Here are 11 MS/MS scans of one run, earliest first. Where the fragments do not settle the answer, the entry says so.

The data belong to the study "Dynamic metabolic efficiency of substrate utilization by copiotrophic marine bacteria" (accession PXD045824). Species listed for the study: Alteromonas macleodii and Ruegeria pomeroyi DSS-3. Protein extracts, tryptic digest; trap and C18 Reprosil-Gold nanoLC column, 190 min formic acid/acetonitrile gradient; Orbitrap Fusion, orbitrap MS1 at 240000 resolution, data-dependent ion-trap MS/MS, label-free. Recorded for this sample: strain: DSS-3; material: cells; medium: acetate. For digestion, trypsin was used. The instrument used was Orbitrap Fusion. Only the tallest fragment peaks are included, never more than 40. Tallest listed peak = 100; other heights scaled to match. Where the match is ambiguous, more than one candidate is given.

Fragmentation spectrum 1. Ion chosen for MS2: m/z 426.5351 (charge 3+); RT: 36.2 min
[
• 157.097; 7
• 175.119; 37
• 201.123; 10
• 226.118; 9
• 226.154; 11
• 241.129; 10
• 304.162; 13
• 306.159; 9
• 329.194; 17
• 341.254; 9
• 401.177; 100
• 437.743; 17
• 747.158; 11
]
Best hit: none found
Precursor neutral mass: 1276.583 Da

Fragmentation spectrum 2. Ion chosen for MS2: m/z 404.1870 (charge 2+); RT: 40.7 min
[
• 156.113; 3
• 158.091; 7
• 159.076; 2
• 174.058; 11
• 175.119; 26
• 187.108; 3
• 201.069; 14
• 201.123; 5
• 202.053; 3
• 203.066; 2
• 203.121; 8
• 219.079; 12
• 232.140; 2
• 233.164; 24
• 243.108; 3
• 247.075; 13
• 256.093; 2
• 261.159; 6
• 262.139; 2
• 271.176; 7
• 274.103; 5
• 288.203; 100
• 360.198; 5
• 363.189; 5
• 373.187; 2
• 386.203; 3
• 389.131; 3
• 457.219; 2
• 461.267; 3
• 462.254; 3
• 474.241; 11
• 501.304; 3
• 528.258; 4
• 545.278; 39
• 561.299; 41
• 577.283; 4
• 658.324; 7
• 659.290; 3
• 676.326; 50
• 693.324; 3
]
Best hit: MDSADLR
Posterior probability: 65%
Other contenders: none in contention
Precursor neutral mass: 806.359 Da
Labelled peaks: y1 = 175.119; y2 = 288.203; y5 = 561.299; y6 = 676.326; b2 = 247.075; y1-NH3 = 158.091; y2-NH3 = 271.176; y3-NH3 = 386.203; a2 = 219.079; int. SA = 159.076; int. DS = 203.066; int. DSA-H2O = 256.093; int. DSA = 274.103; int. DSAD = 389.131

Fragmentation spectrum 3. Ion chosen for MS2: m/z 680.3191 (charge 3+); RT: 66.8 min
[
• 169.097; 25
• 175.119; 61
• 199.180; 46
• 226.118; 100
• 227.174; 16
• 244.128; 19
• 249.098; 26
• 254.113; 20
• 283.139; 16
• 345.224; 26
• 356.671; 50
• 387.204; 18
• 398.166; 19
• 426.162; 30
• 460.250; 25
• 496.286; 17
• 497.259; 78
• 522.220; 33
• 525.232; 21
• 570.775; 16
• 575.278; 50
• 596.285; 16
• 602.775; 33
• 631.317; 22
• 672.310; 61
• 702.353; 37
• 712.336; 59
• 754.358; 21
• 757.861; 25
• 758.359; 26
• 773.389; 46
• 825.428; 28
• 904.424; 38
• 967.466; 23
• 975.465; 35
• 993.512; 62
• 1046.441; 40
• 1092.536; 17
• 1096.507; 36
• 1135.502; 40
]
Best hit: [Gln->pyro-Glu]-QQAVDFERYEAC[Carbamidomethyl]VDAVR
Posterior probability: 35%
Other contenders: none in contention
Precursor neutral mass: 2037.935 Da
Labelled peaks: y1 = 175.119; y3 = 345.224; y4 = 460.250; y12^2 = 757.861; b5 = 525.232; b6 = 672.310; a3 = 283.139; y12^2 M+1 = 758.359

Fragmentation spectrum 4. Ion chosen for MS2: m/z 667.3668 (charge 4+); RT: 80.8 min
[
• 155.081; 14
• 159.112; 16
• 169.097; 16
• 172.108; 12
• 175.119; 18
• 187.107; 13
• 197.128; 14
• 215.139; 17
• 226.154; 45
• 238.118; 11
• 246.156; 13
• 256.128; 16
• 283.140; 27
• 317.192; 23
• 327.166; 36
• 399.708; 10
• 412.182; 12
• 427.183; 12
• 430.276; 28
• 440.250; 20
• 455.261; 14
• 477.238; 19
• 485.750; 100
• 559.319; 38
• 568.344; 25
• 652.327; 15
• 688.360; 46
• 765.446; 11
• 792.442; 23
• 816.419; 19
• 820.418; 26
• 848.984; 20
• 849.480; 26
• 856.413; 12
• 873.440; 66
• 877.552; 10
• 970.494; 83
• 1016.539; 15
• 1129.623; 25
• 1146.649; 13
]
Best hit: PAPKPEAEPVLKPSAALPGQEELAAR
Posterior probability: 90%
Other contenders: none in contention
Monoisotopic mass: 2665.4439 Da
Bond coverage: 14 of 25
Precursor neutral mass: 2665.438 Da
Labelled peaks: y1 = 175.119; y2 = 246.156; y3 = 317.192; y4 = 430.276; y5 = 559.319; y6 = 688.360; y7 = 816.419; y8 = 873.440; y9 = 970.494; y9^2 = 485.750; b2 = 169.097; b8 = 820.418; b10 = 1016.539; b11 = 1129.623; b16^2 = 792.442; b17^2 = 848.984; y7-H2O^2 = 399.708; y8-NH3 = 856.413; y9-NH3^2 = 477.238; int. PG = 155.081; int. PV = 197.128; int. PK = 226.154; int. PSA-H2O = 238.118; int. PSA = 256.128; int. PGQ = 283.140; int. PSAA = 327.166; int. PGQE = 412.182; int. PEAE = 427.183; int. PSAAL = 440.250; int. PKPEAE = 652.327; b17^2 M+1 = 849.480

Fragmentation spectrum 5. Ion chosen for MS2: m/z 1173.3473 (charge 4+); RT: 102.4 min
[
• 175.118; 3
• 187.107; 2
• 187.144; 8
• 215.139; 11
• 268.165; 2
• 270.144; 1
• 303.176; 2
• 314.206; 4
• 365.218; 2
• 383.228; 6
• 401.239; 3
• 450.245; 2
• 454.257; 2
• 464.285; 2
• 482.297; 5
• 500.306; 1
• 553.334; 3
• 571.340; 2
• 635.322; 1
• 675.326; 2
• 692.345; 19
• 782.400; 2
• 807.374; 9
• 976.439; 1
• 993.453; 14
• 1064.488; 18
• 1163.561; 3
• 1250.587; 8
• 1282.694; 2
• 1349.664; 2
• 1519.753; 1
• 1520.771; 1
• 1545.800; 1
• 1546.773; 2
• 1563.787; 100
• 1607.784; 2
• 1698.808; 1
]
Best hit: unknown
Precursor neutral mass: 4689.360 Da

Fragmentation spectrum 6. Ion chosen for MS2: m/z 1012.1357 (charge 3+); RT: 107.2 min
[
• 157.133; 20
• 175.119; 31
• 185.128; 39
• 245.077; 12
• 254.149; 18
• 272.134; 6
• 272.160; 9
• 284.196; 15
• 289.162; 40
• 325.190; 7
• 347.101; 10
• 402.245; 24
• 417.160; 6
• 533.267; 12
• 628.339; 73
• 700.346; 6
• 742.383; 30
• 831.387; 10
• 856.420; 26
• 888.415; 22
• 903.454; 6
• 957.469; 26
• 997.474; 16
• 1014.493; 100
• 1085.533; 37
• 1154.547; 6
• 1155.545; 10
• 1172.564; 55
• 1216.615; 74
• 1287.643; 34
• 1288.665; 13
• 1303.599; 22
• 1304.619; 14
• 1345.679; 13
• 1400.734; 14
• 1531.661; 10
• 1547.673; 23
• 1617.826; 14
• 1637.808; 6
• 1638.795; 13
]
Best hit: not identified
Precursor neutral mass: 3033.385 Da

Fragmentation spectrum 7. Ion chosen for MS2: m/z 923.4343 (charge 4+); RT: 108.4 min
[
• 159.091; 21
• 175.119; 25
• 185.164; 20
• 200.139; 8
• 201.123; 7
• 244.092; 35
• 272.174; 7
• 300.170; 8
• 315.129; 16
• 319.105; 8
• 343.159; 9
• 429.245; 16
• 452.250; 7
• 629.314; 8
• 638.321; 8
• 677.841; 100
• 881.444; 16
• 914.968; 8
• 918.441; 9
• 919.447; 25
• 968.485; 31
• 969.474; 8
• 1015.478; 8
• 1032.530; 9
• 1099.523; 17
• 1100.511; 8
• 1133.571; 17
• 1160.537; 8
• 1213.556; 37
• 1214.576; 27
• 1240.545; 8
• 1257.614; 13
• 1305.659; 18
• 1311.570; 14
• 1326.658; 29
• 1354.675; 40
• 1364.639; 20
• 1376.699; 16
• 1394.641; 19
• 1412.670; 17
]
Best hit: no reliable match
Precursor neutral mass: 3689.708 Da

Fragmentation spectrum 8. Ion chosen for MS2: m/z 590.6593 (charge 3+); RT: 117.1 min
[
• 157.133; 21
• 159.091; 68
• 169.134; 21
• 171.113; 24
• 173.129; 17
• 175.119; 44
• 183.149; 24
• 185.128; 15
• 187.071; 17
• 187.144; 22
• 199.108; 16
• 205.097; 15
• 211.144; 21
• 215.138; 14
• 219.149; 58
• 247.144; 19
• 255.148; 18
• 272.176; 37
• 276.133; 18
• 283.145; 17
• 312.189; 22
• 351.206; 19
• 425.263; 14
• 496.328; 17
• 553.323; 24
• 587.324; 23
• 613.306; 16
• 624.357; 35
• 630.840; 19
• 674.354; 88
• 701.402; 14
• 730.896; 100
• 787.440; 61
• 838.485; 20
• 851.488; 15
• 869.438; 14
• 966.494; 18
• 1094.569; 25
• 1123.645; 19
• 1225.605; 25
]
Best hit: LTLAAQDLGRGDRVER
Posterior probability: 30%
Other contenders: WISPIGM[Oxidation]SPRRVAQR [5%]
More than one peptide fits the precursor and some of the fragments.
Precursor neutral mass: 1768.956 Da
Labelled peaks, taking the likeliest candidate: y1 = 175.119; y5 = 674.354; b2 = 215.138; a2 = 187.144
Apparently also in the isolation window: FVWLMGADNLAQLHR/3 at m/z 590.98, with b2 = 247.144; y3 = 425.263; y4 = 553.323; y5 = 624.357; y7 = 851.488; y10 = 1094.569; y11 = 1225.605

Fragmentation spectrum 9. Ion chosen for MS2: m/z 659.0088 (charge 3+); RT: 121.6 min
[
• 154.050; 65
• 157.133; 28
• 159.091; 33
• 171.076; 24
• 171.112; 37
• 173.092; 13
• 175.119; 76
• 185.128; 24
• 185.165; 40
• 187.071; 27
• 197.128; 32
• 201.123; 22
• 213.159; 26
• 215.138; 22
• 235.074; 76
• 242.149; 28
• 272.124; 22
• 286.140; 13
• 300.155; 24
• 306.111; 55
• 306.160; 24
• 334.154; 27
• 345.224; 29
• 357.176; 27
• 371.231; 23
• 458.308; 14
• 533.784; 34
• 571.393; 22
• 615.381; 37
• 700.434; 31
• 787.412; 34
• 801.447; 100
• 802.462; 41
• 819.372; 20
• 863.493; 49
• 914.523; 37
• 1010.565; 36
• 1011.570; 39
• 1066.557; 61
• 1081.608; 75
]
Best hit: FWNVSGAGLELGEGGIQLK
Posterior probability: 90%
Other contenders: none in contention
Monoisotopic mass: 1974.0211 Da
Bond coverage: 5 of 18
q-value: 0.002
Precursor neutral mass: 1974.005 Da
Labelled peaks: y6 = 615.381; y8 = 801.447; y9 = 914.523; b2 = 334.154; b8 = 819.372; y3-NH3 = 371.231; a2 = 306.160; int. AGL = 242.149; int. GLE = 300.155; int. LGEG = 357.176; imm(W) = 159.091

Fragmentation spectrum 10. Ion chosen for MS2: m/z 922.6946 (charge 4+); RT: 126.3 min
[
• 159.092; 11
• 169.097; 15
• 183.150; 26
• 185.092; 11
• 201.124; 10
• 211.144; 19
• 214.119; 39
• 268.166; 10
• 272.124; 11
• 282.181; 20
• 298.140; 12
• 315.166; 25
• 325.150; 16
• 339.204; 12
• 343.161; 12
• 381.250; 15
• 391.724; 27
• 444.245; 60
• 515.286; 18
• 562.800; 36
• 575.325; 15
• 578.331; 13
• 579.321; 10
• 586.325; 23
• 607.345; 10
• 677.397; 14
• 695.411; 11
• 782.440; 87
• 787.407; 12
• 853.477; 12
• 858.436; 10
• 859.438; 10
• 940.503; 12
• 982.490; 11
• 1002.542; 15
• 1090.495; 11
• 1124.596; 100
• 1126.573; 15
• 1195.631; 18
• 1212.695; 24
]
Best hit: not identified
Precursor neutral mass: 3686.749 Da

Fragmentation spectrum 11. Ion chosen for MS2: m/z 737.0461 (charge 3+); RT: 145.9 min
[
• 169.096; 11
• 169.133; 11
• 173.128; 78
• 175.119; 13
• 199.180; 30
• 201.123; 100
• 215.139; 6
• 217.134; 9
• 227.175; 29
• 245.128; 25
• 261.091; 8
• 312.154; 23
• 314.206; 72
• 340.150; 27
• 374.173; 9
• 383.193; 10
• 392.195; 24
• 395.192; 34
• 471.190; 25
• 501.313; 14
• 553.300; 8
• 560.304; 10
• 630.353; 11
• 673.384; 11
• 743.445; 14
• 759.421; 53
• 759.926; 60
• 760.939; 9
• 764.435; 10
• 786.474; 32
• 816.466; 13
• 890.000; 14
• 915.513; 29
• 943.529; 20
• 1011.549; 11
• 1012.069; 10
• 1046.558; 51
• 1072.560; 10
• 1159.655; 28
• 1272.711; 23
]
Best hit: no reliable match
Precursor neutral mass: 2208.116 Da